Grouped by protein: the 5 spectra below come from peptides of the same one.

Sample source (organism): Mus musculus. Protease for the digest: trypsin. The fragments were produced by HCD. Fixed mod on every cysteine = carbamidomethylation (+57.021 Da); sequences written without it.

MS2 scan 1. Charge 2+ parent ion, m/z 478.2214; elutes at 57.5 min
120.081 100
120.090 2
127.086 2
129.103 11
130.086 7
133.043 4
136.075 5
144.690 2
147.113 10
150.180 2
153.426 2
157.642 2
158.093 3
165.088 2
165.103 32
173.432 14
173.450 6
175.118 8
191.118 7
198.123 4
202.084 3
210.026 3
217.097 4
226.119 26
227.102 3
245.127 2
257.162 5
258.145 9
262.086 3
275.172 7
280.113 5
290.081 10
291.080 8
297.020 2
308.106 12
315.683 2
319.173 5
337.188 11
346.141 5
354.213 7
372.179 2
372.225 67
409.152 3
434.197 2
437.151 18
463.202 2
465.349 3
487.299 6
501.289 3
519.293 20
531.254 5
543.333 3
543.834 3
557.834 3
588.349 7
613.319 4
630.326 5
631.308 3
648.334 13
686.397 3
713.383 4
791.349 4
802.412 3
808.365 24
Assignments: {"imm F": 120.081, "y1-H2O": 129.103, "y1-NH3": 130.086, "imm C(cam)": 133.043, "y1": 147.113, "internal PQ-CO": 198.123, "internal PQ": 226.119, "internal FP": 245.127, "y2-H2O": 257.162, "y2-NH3": 258.145, "internal CE-CO": 262.086, "y2": 275.172, "a2": 280.113, "internal CE": 290.081, "b2": 308.106, "y3-H2O": 354.213, "y3": 372.225, "a3": 409.152, "b3": 437.151, "y4": 519.293, "y5-H2O": 630.326, "y5-NH3": 631.308, "y5": 648.334, "y6": 808.365}
Matches:
  FCEFPQK	99%

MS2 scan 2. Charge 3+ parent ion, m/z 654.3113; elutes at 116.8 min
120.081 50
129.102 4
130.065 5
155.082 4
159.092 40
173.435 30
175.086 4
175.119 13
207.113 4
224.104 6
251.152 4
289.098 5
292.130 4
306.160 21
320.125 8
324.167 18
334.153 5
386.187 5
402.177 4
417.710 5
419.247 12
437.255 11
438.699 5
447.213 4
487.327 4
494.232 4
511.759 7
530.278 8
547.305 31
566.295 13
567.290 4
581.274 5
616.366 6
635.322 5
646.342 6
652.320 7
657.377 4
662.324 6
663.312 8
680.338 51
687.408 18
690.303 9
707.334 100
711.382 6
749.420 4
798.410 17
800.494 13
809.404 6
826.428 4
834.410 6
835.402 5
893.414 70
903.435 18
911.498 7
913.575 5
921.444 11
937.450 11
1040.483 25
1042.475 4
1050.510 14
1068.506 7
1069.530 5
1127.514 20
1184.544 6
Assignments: {"imm F": 120.081, "internal PG": 155.082, "imm W": 159.092, "y1": 175.119, "internal HI": 251.152, "internal CQ": 289.098, "internal GSF": 292.130, "y2": 306.160, "b3": 324.167, "internal FW": 334.153, "b8++": 417.710, "y3": 419.247, "b4": 437.255, "y6-NH3++": 438.699, "y6++": 447.213, "y4-NH3": 530.278, "y4": 547.305, "b5": 566.295, "b6-H2O": 662.324, "b6-NH3": 663.312, "b6": 680.338, "y5-NH3": 690.303, "y5": 707.334, "b8": 834.410, "y6": 893.414, "b9-H2O": 903.435, "b9": 921.444, "y7": 1040.483, "b10-H2O": 1050.510, "b10": 1068.506, "y8": 1127.514, "y9": 1184.544}
Matches:
  VSHIENPGSFWCQLMR	99%
Likely interfering peptide: TFHIFYQLLSGAGEHLK (3+), giving y7 711.382, y8 798.410, b6 809.404, y9 911.498

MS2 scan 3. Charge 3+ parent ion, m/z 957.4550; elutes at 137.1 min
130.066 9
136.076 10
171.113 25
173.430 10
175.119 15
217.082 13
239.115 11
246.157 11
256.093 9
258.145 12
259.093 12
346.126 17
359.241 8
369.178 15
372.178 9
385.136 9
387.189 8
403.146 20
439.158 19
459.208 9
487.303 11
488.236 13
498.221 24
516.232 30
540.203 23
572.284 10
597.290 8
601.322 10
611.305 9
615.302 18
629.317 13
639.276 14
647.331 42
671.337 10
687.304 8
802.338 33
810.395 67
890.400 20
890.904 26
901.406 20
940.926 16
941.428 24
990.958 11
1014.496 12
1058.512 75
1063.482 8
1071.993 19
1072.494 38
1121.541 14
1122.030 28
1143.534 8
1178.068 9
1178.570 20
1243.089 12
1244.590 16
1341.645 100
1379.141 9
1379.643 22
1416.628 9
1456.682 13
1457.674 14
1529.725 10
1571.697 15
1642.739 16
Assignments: {"imm Y": 136.076, "b2": 171.113, "y1": 175.119, "internal SE": 217.082, "internal TH": 239.115, "y2": 246.157, "b3": 258.145, "internal EE": 259.093, "internal SEE": 346.126, "y3": 359.241, "b4-H2O": 369.178, "internal EEL": 372.178, "b4": 387.189, "internal GSEE": 403.146, "internal HADD": 439.158, "internal SEEL": 459.208, "y4": 487.303, "a5": 488.236, "b5-H2O": 498.221, "b5": 516.232, "a6": 601.322, "b6-H2O": 611.305, "b6": 629.317, "y5": 647.331, "y6": 810.395, "y14++": 890.400, "y14++ iso1": 890.904, "y15++": 940.926, "y15++ iso1": 941.428, "y8": 1058.512, "y17-NH3++": 1063.482, "y17++": 1071.993, "y17++ iso1": 1072.494, "y19++": 1178.068, "y19++ iso1": 1178.570, "y9": 1244.590, "y10": 1341.645, "y23++": 1379.141, "y23++ iso1": 1379.643, "y11": 1456.682, "y11 iso1": 1457.674, "b14": 1529.725, "y12": 1571.697, "y13": 1642.739}
Matches:
  IGSEELVYVTHADDPWTFYCQLAR	99%

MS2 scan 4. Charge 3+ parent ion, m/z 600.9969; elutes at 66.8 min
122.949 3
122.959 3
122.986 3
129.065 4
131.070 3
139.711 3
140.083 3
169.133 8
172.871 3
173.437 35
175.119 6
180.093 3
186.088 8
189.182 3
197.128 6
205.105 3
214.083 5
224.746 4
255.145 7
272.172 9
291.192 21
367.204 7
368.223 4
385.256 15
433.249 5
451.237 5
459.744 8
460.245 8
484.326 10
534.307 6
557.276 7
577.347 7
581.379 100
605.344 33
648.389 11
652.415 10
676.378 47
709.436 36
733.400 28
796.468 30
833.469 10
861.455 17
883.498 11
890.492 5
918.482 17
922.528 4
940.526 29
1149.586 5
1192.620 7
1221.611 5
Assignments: {"internal AG": 129.065, "internal PV-CO": 169.133, "y1": 175.119, "internal GQ": 186.088, "internal PV": 197.128, "y2-NH3": 255.145, "y2": 272.172, "y5++": 291.192, "b7++": 367.204, "y3": 385.256, "b9++": 459.744, "b9++ iso1": 460.245, "y4": 484.326, "b4": 534.307, "a5": 577.347, "y5": 581.379, "b5": 605.344, "y6": 652.415, "b6": 676.378, "y7": 709.436, "b7": 733.400, "y8": 796.468, "a8": 833.469, "b8": 861.455, "y9": 883.498, "b9": 918.482, "y10": 940.526}
Matches:
  RYLTAAGQGSSGAPVLPR	99%

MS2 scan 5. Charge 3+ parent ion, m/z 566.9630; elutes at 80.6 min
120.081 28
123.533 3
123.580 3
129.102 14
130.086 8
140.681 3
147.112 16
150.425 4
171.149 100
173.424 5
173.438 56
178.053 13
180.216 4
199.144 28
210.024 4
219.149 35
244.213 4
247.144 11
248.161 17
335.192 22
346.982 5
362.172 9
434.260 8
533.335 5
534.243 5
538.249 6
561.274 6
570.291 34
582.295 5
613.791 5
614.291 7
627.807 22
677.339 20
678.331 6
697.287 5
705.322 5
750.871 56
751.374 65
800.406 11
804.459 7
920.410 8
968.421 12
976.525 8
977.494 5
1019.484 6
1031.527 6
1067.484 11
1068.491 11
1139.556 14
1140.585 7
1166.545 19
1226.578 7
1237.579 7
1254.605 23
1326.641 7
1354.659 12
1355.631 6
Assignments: {"imm F": 120.081, "y1-H2O": 129.102, "y1-NH3": 130.086, "y1": 147.112, "a2": 171.149, "b2": 199.144, "internal VF-CO": 219.149, "internal VF": 247.144, "y2": 248.161, "y3": 335.192, "internal FVD": 362.172, "y4": 434.260, "y5": 533.335, "y10-H2O++": 561.274, "y10++": 570.291, "y11++": 627.807, "y12++": 677.339, "y13++": 750.871, "y13++ iso1": 751.374, "y14++": 800.406, "y7": 804.459, "y9": 976.525, "y10": 1139.556, "b10": 1166.545, "y11-NH3": 1237.579, "y11": 1254.605}
Matches:
  VVFVDYGDRDVVSTK	99%

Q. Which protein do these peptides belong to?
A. Tudor domain-containing protein 6 (Tdrd6, P61407).